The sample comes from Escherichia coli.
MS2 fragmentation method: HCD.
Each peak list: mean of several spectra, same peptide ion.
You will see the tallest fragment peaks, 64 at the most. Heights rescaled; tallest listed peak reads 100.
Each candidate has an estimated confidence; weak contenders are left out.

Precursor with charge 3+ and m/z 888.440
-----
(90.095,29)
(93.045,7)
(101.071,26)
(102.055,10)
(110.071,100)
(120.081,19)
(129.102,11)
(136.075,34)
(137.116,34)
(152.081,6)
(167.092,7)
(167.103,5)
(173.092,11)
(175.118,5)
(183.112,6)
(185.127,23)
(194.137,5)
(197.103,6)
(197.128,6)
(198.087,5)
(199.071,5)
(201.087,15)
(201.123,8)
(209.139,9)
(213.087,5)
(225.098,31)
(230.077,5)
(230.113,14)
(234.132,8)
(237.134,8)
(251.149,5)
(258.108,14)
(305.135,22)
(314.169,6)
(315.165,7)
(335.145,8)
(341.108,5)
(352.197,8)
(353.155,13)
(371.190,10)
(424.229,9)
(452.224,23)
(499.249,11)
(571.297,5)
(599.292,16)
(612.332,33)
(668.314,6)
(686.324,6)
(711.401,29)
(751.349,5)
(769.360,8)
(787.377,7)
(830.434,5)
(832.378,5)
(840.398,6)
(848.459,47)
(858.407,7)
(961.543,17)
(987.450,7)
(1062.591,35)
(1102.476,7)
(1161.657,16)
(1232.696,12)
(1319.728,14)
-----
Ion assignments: y1 +R[Label:13C(6)15N(4)] 185.127, y2 +E 314.169, y3 +G 371.190, y4 +Q 499.249, y5 +L 612.332, y6 +V 711.401, y7 +H 848.459, y8 +I 961.543, y9 +T 1062.591, y10 +V 1161.657, y11 +A 1232.696, y12 +S 1319.728, b2 +HS 225.098, b3 +Q 353.155, b4 +V 452.224, b5 +F 599.292, b6 +S 686.324, b7 +T 787.377, b8 +A 858.407, b9 +E 987.450, b10 +D 1102.476, b3-H2O 335.145, b6-H2O 668.314, b7-H2O 769.360, b8-H2O 840.398, a2 197.103, a4 424.229, a5 571.297, int(TA) 173.092, int(VT-H2O) 183.112, int(AE) 201.087, int(VT) 201.123, int(HV-CO) 209.139, int(DN) 230.077, int(HV) 237.134, int(IH) 251.149, int(SQV) 315.165, int(TIH) 352.197, Q immonium 101.071, E immonium 102.055, H immonium 110.071, F immonium 120.081
Rank 1: HSQVFSTAEDNQSAVTIHVLQGER[Label:13C(6)15N(4)] 0.99
Elemental formula: C106[13C]6H177N31[15N]4O40; Intensity explained: 73%; Protein: Chaperone protein DnaK (dnaK, P0A6Y8); Residues: 422-445; Protein's organism: Escherichia coli; Order not shown by the fragments: H1-S2, N11-Q12